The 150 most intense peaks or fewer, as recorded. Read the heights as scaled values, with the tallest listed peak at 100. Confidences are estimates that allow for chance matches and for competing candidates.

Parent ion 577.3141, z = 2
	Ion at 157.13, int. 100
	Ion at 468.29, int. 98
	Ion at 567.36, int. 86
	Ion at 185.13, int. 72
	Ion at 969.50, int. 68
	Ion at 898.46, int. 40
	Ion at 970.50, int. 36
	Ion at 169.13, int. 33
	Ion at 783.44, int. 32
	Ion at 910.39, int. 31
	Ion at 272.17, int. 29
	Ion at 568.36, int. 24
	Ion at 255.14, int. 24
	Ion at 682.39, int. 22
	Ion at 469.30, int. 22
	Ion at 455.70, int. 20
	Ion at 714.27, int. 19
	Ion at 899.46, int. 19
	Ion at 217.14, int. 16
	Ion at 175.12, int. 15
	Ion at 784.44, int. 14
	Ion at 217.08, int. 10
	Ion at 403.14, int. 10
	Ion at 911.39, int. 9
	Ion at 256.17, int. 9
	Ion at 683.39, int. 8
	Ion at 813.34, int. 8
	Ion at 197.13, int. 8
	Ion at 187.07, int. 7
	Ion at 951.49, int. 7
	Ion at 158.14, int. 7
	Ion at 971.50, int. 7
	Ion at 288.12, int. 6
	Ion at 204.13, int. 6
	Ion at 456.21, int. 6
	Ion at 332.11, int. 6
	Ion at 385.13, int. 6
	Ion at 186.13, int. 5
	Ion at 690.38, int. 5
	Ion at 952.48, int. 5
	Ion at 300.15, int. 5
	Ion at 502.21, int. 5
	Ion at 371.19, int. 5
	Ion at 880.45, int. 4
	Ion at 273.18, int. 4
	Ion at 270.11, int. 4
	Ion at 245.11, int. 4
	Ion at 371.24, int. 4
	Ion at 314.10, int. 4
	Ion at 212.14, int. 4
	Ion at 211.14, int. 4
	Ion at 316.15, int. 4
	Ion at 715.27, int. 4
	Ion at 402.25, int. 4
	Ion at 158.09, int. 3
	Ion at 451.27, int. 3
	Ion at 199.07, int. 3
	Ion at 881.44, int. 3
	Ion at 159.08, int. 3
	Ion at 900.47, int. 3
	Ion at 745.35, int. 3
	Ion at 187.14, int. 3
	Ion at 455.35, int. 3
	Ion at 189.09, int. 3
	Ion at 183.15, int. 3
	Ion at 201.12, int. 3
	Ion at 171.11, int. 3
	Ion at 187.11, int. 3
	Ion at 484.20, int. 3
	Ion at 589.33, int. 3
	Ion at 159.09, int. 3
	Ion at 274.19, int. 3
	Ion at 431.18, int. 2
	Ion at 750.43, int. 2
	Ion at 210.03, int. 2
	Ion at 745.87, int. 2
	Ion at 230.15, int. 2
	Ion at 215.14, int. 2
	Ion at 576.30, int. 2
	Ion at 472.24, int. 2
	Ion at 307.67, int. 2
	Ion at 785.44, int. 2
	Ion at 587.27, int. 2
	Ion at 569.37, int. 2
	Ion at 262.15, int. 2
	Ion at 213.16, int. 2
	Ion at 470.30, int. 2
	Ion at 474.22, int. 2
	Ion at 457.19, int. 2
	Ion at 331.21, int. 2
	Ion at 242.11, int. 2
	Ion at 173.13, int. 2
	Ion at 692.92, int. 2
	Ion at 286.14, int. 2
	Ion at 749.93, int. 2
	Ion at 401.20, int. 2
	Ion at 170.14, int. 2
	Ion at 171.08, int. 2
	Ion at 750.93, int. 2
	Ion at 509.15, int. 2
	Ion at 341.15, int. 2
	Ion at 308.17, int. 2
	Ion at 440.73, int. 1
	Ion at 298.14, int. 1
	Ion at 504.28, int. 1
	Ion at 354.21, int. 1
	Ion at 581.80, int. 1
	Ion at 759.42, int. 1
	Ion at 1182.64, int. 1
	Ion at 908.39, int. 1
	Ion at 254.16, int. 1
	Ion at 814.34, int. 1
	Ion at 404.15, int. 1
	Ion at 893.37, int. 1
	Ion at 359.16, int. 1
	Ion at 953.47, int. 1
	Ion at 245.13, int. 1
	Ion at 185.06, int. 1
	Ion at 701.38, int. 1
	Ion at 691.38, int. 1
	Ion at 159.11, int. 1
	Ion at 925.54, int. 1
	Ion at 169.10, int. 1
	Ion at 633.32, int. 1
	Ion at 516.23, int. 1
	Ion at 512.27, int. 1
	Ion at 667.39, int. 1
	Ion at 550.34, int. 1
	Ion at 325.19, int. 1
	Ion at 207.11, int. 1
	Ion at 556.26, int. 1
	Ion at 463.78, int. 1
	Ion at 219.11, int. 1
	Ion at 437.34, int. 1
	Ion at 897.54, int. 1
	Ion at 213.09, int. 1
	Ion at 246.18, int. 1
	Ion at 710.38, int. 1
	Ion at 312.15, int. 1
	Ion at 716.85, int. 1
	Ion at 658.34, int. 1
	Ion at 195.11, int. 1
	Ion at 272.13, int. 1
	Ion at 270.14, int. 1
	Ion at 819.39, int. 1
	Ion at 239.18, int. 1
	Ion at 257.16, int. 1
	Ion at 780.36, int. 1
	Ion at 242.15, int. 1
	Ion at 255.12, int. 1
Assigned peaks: y1 = 175.12 | y2 = 272.17 | y3 = 371.24 | y4 = 468.29 | y5 = 567.36 | y6 = 682.39 | y7 = 783.44 | y8 = 898.46 | y9 = 969.50 | b2 = 185.13 | b3 = 256.17 | b4 = 371.19 | b5 = 472.24 | b6 = 587.27 | y1-17 = 158.09 | y2-18 = 254.16 | y2-17 = 255.14 | y3-17 = 354.21 | y4-17 = 451.27 | y5-17 = 550.34 | y8-18 = 880.45 | y8-18^2 = 440.73 | y9-18 = 951.49 | a2 = 157.13 | internal AD-28 = 159.08 | internal VP-28 = 169.13 | internal AD = 187.07 | internal DT-28 = 189.09 | internal VP = 197.13 | internal DT-18 = 199.07 | internal DT = 217.08 | internal ADT-18 = 270.11 | internal ADT = 288.12 | internal TDV-18 = 298.14 | internal LAD = 300.15 | internal DVP = 312.15 | internal DTD-18 = 314.10 | internal TDV = 316.15 | internal DTD = 332.11 | internal LADT = 401.20 | internal ADTD = 403.14 | internal DTDV = 431.18 | a2 isotope = 158.14 | internal VP-28 isotope = 170.14 | b2 isotope = 186.13 | y2 isotope = 273.18 | internal ADTD isotope = 404.15 | y4 isotope = 469.30 | y4 2nd isotope = 470.30 | y5 isotope = 568.36 | y5 2nd isotope = 569.37 | y6 isotope = 683.39 | y7 isotope = 784.44 | y7 2nd isotope = 785.44 | y8-18 isotope = 881.44 | y8 isotope = 899.46 | y8 2nd isotope = 900.47 | y9 isotope = 970.50 | y9 2nd isotope = 971.50
Best candidate: ALADTDVPVPR
Est. probability: 99%
Close rivals: n/a
Modifications: none
Monoisotopic mass: 1152.6139 Da
Mass error: -0.2 ppm
Matched intensity: 78%
Protein match: Phosphotransferase family protein (SPO1962, Q5LS08)
Position in protein: 77-87
Order not fixed by the main ion series: A1-L2

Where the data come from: The study's record names Alteromonas macleodii and Ruegeria pomeroyi DSS-3. Conditions of this sample: strain: DSS-3; material: cells; medium: acetate. Protease used: trypsin. Mass spectrometer: Orbitrap Fusion.